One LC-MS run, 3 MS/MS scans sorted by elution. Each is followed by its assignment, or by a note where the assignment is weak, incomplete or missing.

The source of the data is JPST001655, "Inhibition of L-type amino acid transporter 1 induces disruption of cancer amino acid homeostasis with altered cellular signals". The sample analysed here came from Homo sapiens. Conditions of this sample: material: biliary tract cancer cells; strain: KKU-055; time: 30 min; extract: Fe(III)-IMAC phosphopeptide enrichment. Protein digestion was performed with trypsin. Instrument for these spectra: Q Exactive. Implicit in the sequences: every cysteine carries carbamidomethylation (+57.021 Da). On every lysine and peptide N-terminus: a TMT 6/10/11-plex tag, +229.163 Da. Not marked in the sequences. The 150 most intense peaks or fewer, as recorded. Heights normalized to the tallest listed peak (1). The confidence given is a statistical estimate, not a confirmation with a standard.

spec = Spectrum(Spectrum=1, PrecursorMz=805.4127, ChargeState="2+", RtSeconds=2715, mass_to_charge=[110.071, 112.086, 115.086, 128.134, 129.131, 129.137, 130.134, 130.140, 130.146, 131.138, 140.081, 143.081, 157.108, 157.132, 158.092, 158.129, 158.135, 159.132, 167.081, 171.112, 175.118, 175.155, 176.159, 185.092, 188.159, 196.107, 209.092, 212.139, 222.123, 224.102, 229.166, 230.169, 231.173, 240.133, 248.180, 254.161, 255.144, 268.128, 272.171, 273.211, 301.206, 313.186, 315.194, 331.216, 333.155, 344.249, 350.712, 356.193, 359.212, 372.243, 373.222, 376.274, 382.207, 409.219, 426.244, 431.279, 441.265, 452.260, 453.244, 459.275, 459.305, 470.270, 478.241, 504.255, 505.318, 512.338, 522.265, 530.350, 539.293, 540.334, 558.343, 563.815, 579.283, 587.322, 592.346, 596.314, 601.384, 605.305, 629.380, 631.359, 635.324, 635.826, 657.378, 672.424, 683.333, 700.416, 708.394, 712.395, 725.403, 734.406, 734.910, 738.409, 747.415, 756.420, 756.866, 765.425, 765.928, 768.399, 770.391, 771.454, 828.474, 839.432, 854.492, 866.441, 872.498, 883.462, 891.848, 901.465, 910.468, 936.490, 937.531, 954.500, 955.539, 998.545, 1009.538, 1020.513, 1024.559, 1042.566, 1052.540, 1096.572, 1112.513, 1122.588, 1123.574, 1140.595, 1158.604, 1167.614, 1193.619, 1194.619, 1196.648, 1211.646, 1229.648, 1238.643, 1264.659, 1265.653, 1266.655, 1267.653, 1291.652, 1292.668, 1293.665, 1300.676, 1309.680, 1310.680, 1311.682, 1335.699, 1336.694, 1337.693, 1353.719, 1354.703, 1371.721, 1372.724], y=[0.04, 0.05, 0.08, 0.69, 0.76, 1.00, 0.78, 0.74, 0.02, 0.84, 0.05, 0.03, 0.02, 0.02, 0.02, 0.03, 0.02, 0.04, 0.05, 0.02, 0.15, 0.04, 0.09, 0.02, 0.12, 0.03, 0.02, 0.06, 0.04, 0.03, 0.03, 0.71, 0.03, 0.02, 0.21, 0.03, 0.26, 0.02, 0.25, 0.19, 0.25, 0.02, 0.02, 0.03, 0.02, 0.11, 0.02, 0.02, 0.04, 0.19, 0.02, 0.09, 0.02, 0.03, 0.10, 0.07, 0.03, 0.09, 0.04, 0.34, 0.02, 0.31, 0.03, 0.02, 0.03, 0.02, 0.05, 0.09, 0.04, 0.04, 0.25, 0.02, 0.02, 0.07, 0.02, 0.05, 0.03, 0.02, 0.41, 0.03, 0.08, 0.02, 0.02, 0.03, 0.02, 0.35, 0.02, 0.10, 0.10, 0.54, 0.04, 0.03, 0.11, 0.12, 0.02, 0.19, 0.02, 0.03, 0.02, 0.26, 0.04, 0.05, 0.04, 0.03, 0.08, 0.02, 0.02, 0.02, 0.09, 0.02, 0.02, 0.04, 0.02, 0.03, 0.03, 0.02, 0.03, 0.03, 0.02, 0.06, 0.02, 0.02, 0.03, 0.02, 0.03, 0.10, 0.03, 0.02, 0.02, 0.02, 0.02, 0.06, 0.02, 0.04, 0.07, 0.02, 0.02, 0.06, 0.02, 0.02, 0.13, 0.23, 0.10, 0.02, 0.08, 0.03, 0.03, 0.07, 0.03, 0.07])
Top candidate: AASVAAATTS[+79.9663]PTPR
ID confidence: 95%
Other candidates: nothing close
Molecular formula: C62[13C]4H114N18[15N]O25P
Calculated monoisotopic mass: 1608.8075 Da
Precursor mass error: +2.1 ppm
Cleavages seen: 12 of 13
Protein match: Zinc finger protein 652 (ZNF652, Q9Y2D9)
Annotated peaks: 112.086 (imm R-17), 115.086 (AA-28 internal), 128.134 (tag reporter), 129.131 (tag reporter), 129.137 (tag reporter), 130.134 (tag reporter), 130.140 (tag reporter), 130.146 (tag reporter), 131.138 (tag reporter), 143.081 (AA internal), 157.108 (y1-18), 158.092 (y1-17), 171.112 (VA internal), 175.118 (y1), 230.169 (whole tag), 231.173 (whole tag M+1), 254.161 (y2-18), 255.144 (y2-17), 272.171 (y2), 273.211 (a1), 301.206 (b1), 313.186 (VAAA internal), 344.249 (a2), 356.193 (y3-17), 372.243 (b2), 373.222 (y3), 431.279 (a3), 441.265 (b3-18), 452.260 (y4-18), 453.244 (y4-17), 459.275 (b3), 470.270 (y4), 530.350 (a4), 539.293 (y5-98), 540.334 (b4-18), 558.343 (b4), 601.384 (a5), 629.380 (b5), 672.424 (a6), 700.416 (b6), 756.420 (parent-98(2+)), 771.454 (b7), 854.492 (b8-18), 872.498 (b8), 883.462 (y9-98), 954.500 (y10-98), 955.539 (b9-18), 1042.566 (b10-98), 1140.595 (y12-98)

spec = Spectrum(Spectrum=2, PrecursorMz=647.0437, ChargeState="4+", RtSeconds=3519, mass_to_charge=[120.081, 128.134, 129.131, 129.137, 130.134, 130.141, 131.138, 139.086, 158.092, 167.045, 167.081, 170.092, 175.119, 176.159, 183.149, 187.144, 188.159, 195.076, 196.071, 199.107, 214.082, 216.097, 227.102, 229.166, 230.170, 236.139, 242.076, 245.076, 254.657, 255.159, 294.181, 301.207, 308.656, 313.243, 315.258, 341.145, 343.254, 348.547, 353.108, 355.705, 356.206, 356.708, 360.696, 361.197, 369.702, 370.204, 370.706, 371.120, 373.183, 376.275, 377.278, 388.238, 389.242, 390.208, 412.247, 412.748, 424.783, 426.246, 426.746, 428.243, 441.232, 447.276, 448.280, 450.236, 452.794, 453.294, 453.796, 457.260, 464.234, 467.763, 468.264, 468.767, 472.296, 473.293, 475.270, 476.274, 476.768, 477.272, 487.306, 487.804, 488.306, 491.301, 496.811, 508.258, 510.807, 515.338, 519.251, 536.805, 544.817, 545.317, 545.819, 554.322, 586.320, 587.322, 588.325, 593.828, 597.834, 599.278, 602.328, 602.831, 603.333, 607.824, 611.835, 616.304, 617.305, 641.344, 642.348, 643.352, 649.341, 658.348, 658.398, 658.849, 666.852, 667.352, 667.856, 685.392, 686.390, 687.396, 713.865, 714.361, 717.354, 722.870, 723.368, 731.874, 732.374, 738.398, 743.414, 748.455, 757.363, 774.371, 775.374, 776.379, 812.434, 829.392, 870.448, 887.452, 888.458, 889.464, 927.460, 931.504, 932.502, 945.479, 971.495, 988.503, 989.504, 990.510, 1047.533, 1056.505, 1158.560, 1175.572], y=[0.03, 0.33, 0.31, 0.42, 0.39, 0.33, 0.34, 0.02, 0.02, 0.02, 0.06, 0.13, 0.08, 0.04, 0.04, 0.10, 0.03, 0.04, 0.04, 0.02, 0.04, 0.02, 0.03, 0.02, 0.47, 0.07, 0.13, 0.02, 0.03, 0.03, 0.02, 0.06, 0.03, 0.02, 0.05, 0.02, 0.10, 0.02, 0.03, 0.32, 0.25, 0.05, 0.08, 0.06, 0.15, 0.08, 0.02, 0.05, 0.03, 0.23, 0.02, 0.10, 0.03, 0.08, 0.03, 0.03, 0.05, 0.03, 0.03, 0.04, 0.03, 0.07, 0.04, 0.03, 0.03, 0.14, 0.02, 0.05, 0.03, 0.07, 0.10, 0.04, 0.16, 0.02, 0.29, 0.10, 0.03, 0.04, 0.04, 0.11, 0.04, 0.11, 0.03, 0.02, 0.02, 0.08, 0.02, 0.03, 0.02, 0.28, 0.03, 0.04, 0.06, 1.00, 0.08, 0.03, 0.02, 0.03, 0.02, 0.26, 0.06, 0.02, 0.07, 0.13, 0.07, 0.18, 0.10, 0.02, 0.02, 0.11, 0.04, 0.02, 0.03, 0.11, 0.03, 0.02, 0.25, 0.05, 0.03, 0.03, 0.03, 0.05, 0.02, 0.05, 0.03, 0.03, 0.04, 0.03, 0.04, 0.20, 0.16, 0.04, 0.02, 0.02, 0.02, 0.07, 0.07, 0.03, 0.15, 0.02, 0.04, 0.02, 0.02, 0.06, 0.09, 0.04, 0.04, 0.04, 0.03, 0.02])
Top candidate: IEDVGS[+79.9663]DEEDDS[+79.9663]GKDK
ID confidence: 99%
Other candidates: nothing close
Molecular formula: C92[13C]12H170N21[15N]3O47P2
Calculated monoisotopic mass: 2584.1439 Da
Precursor mass error: +0.7 ppm
Cleavages seen: 9 of 15
Annotated peaks: 128.134 (tag reporter), 129.131 (tag reporter), 129.137 (tag reporter), 130.134 (tag reporter), 130.141 (tag reporter), 131.138 (tag reporter), 230.170 (whole tag), 315.258 (a1), 343.254 (b1), 376.275 (y1), 377.278 (y1 M+1), 424.783 (y3(2+)), 453.294 (y4(2+)), 453.796 (y4(2+) M+1), 472.296 (b2), 473.293 (y2-18), 487.804 (y5-98(2+)), 488.306 (y5-98(2+) M+1), 491.301 (y2), 545.317 (y6-98(2+)), 545.819 (y6-98(2+) M+1), 587.322 (b3), 588.325 (b3 M+1), 602.831 (y7-98(2+)), 603.333 (y7-98(2+) M+1), 658.398 (a4), 667.352 (y8-98(2+)), 667.856 (y8-98(2+) M+1), 686.390 (b4), 687.396 (b4 M+1), 731.874 (y9-98(2+)), 732.374 (y9-98(2+) M+1), 743.414 (b5), 812.434 (b6-98), 927.460 (b7-98), 1056.505 (b8-98)

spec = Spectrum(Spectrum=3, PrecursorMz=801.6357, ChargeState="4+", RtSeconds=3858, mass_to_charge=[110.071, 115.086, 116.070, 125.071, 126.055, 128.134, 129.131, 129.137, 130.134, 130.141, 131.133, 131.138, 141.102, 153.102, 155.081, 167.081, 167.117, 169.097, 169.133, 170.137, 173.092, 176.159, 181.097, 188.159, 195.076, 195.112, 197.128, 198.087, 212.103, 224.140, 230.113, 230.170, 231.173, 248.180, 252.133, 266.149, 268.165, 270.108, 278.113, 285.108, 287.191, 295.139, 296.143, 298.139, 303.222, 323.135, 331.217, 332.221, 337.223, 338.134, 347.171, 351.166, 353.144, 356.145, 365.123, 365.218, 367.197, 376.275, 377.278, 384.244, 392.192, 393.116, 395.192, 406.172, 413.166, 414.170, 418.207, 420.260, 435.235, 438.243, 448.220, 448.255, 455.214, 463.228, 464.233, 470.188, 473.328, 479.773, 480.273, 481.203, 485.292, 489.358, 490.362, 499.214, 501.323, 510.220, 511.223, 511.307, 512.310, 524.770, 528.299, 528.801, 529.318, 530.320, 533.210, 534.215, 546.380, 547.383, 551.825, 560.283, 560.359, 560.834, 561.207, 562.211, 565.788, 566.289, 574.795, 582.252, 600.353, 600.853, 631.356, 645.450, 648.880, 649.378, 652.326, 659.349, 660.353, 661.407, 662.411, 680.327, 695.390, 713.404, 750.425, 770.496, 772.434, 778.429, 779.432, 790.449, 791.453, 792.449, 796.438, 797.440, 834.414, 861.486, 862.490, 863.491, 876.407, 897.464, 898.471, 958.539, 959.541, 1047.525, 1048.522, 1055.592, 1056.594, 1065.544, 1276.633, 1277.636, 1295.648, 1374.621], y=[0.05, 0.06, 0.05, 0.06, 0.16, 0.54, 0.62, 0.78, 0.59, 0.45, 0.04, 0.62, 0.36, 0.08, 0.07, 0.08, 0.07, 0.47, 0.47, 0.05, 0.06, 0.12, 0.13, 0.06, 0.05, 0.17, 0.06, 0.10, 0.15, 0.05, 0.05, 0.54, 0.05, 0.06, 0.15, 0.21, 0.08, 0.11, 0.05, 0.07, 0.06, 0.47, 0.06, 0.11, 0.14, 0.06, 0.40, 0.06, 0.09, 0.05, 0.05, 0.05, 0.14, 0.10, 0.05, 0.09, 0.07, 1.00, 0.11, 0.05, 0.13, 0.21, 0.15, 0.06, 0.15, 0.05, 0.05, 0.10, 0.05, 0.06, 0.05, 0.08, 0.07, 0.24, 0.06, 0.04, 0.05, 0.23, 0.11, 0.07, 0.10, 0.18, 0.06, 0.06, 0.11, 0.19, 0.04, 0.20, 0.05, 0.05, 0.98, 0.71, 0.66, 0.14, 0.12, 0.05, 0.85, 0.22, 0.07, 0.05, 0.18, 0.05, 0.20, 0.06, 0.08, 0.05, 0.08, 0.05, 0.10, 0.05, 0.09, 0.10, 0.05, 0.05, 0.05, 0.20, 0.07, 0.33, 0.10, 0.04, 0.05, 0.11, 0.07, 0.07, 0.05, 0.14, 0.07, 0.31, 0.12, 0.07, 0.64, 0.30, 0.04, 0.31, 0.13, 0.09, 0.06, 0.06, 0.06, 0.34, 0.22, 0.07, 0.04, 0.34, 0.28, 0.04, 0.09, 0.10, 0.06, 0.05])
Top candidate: TPTPST[+79.9663]PGDTQPNT[+79.9663]PAPVPPAEDGIK
ID confidence: 50%
Other candidates: TPTPST[+79.9663]PGDT[+79.9663]QPNTPAPVPPAEDGIK [30%]; none of these [20%]
The peaks do not settle the modification site.
Protein match: Chromodomain-helicase-DNA-binding protein 4 (CHD4, Q14839)
Annotated peaks (best match): 128.134 (tag reporter), 129.131 (tag reporter), 129.137 (tag reporter), 130.134 (tag reporter), 130.141 (tag reporter), 131.133 (tag reporter), 131.138 (tag reporter), 141.102 (PA-28 internal), 155.081 (PG internal), 167.117 (PP-28 internal), 169.097 (PA internal), 169.133 (PV-28 internal), 170.137 (PV-28 internal M+1), 195.112 (PP internal), 197.128 (PV internal), 212.103 (PN internal), 230.113 (TQ internal), 230.170 (whole tag), 231.173 (whole tag M+1), 266.149 (PAP internal), 268.165 (APV internal), 270.108 (PGD internal), 298.139 (PAE internal), 303.222 (a1), 331.217 (b1), 332.221 (b1 M+1), 365.218 (PAPV internal), 376.275 (y1), 377.278 (y1 M+1), 393.116 (PNT[+79.9663] internal), 395.192 (PPAE internal), 413.166 (PAED internal), 414.170 (PAED internal M+1), 470.188 (PAEDG internal), 479.773 (y7(2+)), 480.273 (y7(2+) M+1), 489.358 (y2), 490.362 (y2 M+1), 499.214 (PGDTQ internal), 501.323 (a3), 510.220 (PPAED internal), 511.223 (PPAED internal M+1), 511.307 (b3-18), 512.310 (b3-18 M+1), 528.299 (y8(2+)), 528.801 (y8(2+) M+1), 529.318 (b3), 530.320 (b3 M+1), 546.380 (y3), 547.383 (y3 M+1), 561.207 (PNT[+79.9663]PA internal), 562.211 (PNT[+79.9663]PA internal M+1), 661.407 (y4), 662.411 (y4 M+1), 695.390 (b5-18), 713.404 (b5), 772.434 (y5-18), 790.449 (y5), 791.453 (y5 M+1), 796.438 (b6-98), 797.440 (b6-98 M+1), 861.486 (y6), 862.490 (y6 M+1), 863.491 (y6 M+2), 876.407 (b6-18), 958.539 (y7), 959.541 (y7 M+1), 1055.592 (y8), 1056.594 (y8 M+1), 1065.544 (b9-98), 1374.621 (b11-18)